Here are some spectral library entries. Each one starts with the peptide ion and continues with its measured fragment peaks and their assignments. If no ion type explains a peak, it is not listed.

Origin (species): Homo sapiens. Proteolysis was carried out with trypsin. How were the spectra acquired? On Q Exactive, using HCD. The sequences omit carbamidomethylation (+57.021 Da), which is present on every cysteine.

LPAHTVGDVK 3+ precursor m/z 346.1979
	Peak: 110.072 / 999 = H immonium
	Peak: 246.181 / 964 = y2
	Peak: 147.113 / 759 = y1
	Peak: 129.102 / 626 = y1-H2O
	Peak: 130.086 / 501 = y1-NH3
	Peak: 141.102 / 230 = PA-CO internal
	Peak: 209.104 / 224 = AH internal
	Peak: 239.113 / 177 = HT internal
	Peak: 618.341 / 106 = y6
	Peak: 306.154 / 94 = PAH internal
	Peak: 173.129 / 81 = TV-CO internal
	Peak: 517.297 / 75 = y5
	Peak: 369.200 / 73 = y7-H2O++
	Peak: 418.229 / 69 = y4
	Peak: 378.206 / 62 = y7++
	Peak: 201.123 / 60 = TV internal
	Peak: 169.096 / 52 = PA internal
Est. probability: 0.99

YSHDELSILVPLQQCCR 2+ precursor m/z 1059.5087
	Peak: 961.432 / 999 = y7
	Peak: 1173.586 / 414 = y9
	Peak: 1373.701 / 331 = y11
	Peak: 632.230 / 232 = b5
	Peak: 110.072 / 216 = H immonium
	Peak: 745.315 / 194 = b6
	Peak: 927.419 / 187 = b8-H2O
	Peak: 814.336 / 153 = b7-H2O
	Peak: 945.422 / 144 = b8
	Peak: 253.093 / 143 = HD internal
	Peak: 503.188 / 141 = b4
	Peak: 1286.671 / 132 = y10
	Peak: 1486.774 / 131 = y12
	Peak: 832.347 / 125 = b7
	Peak: 944.411 / 112 = y7-NH3
	Peak: 1157.579 / 111 = b10
	Peak: 388.161 / 108 = b3
	Peak: 1616.829 / 87 = y13 iso1
	Peak: 370.150 / 76 = b3-H2O
	Peak: 1615.822 / 76 = y13
	Peak: 382.135 / 65 = HDE internal
	Peak: 225.098 / 64 = SH internal
	Peak: 727.307 / 61 = b6-H2O
	Peak: 469.165 / 60 = SHDE internal
	Peak: 717.319 / 53 = a6
	Peak: 340.127 / 52 = SHD internal
	Peak: 623.239 / 51 = y4
	Peak: 604.234 / 42 = a5
	Peak: 751.297 / 42 = y5
	Peak: 614.224 / 40 = b5-H2O
	Peak: 917.431 / 38 = a8
	Peak: 175.119 / 31 = y1
	Peak: 339.203 / 16 = PLQ internal
	Peak: 1043.482 / 15 = y8-NH3
	Peak: 485.177 / 14 = b4-H2O
	Peak: 364.125 / 13 = HDE-H2O internal
	Peak: 478.151 / 13 = y3-NH3
	Peak: 335.147 / 13 = y2
	Peak: 934.459 / 12 = y15++
	Peak: 136.075 / 11 = Y immonium
Est. probability: 0.99

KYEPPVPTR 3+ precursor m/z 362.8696
	Peak: 373.219 / 999 = y3
	Peak: 518.260 / 547 = b4
	Peak: 175.119 / 462 = y1
	Peak: 421.207 / 345 = b3
	Peak: 276.166 / 145 = y2
	Peak: 500.249 / 120 = b4-H2O
	Peak: 187.113 / 101 = y3++
	Peak: 403.197 / 97 = b3-H2O
	Peak: 259.140 / 97 = y2-NH3
	Peak: 158.092 / 85 = y1-NH3
	Peak: 356.192 / 79 = y3-NH3
	Peak: 136.076 / 76 = Y immonium
	Peak: 292.165 / 64 = b2
	Peak: 199.107 / 60 = PT internal
	Peak: 355.208 / 56 = y3-H2O
	Peak: 389.215 / 55 = y7-H2O++
	Peak: 171.113 / 53 = PT-CO internal
	Peak: 112.087 / 39 = R-NH3 immonium
	Peak: 195.112 / 37 = PP internal
	Peak: 390.166 / 33 = YEP internal
	Peak: 293.112 / 30 = YE internal
	Peak: 181.098 / 28 = PT-H2O internal
	Peak: 615.312 / 26 = b5
	Peak: 227.102 / 26 = EP internal
	Peak: 274.153 / 23 = b2-H2O
	Peak: 209.092 / 22 = EP-H2O internal
	Peak: 569.337 / 21 = y5
	Peak: 472.285 / 19 = y4
	Peak: 275.138 / 16 = b2-NH3
	Peak: 258.155 / 14 = y2-H2O
	Peak: 157.108 / 14 = y1-H2O
	Peak: 101.108 / 13 = a1
	Peak: 102.055 / 13 = E immonium
	Peak: 587.320 / 12 = a5
Est. probability: 0.99

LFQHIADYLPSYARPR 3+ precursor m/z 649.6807
	Peak: 136.075 / 999 = Y immonium
	Peak: 110.071 / 967 = H immonium
	Peak: 655.334 / 853 = y11++ iso1
	Peak: 654.838 / 852 = y11++
	Peak: 120.081 / 796 = F immonium
	Peak: 846.463 / 729 = y7
	Peak: 423.733 / 667 = y7++
	Peak: 711.378 / 644 = y12++
	Peak: 101.071 / 578 = Q immonium
	Peak: 779.904 / 535 = y13++
	Peak: 562.310 / 489 = y9++ iso1
	Peak: 233.164 / 460 = a2
	Peak: 561.808 / 434 = y9++
	Peak: 619.320 / 221 = y10++
	Peak: 272.170 / 209 = y2
	Peak: 223.156 / 202 = HI-CO internal
	Peak: 829.428 / 196 = y7-NH3
	Peak: 251.150 / 195 = HI internal
	Peak: 261.158 / 170 = b2
	Peak: 526.276 / 155 = b4
	Peak: 825.423 / 149 = b7
	Peak: 835.422 / 143 = y14-NH3++
	Peak: 498.280 / 142 = a4
	Peak: 175.119 / 102 = y1
Est. probability: 0.99